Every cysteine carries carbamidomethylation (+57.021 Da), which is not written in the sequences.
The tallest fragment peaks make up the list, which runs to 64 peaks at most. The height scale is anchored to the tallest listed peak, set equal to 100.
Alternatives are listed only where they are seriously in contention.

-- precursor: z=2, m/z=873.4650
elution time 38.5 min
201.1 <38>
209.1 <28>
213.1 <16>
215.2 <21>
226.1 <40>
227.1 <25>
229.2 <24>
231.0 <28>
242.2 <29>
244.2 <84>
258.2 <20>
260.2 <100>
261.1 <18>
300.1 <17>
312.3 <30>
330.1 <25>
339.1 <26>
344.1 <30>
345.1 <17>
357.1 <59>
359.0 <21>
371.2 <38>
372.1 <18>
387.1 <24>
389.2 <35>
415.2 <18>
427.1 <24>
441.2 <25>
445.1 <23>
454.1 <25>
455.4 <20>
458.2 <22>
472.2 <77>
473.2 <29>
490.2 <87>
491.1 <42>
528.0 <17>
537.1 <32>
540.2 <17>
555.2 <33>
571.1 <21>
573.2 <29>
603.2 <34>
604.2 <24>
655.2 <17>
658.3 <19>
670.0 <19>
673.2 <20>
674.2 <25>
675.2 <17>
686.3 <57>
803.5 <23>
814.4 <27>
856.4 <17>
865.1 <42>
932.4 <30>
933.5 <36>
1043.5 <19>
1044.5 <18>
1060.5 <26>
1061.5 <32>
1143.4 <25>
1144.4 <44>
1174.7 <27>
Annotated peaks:
| m/z | ion |
|---|---|
| 260.2 | y2 |
| 389.2 | y3 |
| 490.2 | y4 |
| 603.2 | y5 |
| 674.2 | y6 |
| 803.5 | y7 |
| 932.4 | y8 |
| 1060.5 | y9 |
| 244.2 | b2 |
| 357.1 | b3 |
| 472.2 | b4 |
| 573.2 | b5 |
| 686.3 | b6 |
| 814.4 | b7 |
| 1143.4 | b10 |
| 242.2 | y2-H2O |
| 226.1 | b2-H2O |
| 339.1 | b3-H2O |
| 454.1 | b4-H2O |
| 555.2 | b5-H2O |
| 658.3 | a6 |
Plausible peptides:
* KDIDTLQEEAITEIK 0.99
Modified residues: none
Chemical formula: C75H128N18O29
Theoretical neutral mass: 1744.9095 Da
Precursor mass error: +3.4 ppm
Intensity explained: 46%
Backbone bonds with an ion: 12 of 14
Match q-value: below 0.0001
From protein: Protein YwqH (ywqH, P96720)
Residues: 33-47
Protein's organism: Bacillus subtilis
Neutral mass: 1744.915 Da

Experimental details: The origin of the sample is Bacillus subtilis subsp. subtilis NCIB 3610 = ATCC 6051 = DSM 10. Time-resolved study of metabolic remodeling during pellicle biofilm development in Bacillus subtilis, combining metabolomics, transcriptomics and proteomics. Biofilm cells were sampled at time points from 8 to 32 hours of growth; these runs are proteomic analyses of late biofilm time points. Proteolysis was carried out with trypsin. MS/MS fragmentation: HCD. Fragment m/z values are accurate only to about 0.5.